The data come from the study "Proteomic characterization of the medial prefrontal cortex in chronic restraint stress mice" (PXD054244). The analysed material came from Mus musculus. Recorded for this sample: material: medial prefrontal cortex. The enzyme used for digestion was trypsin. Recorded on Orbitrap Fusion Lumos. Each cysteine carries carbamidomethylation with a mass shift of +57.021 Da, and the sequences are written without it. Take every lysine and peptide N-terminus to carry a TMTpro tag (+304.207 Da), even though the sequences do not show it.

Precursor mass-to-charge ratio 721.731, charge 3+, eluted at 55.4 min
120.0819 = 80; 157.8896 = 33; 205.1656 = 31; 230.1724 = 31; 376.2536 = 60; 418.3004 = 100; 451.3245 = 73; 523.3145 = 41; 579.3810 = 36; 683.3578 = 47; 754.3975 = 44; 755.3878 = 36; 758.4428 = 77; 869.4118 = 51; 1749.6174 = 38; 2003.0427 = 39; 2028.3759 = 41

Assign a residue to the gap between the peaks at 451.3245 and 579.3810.
The gap is 128.0565, which matches glutamine (Q), residue mass 128.0586.

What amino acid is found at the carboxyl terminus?
Residue: lysine (K).

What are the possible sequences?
{"AFCADQLDVFLQK": 0.99}

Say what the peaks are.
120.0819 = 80 [imm F]; 157.8896 = 33 [unknown]; 205.1656 = 31 [unknown]; 230.1724 = 31 [unknown]; 376.2536 = 60 [b1]; 418.3004 = 100 [unknown]; 451.3245 = 73 [y1]; 523.3145 = 41 [b2]; 579.3810 = 36 [y2]; 683.3578 = 47 [b3]; 754.3975 = 44 [b4]; 755.3878 = 36 [unknown]; 758.4428 = 77 [unknown]; 869.4118 = 51 [b5]; 1749.6174 = 38 [unknown]; 2003.0427 = 39 [unknown]; 2028.3759 = 41 [unknown]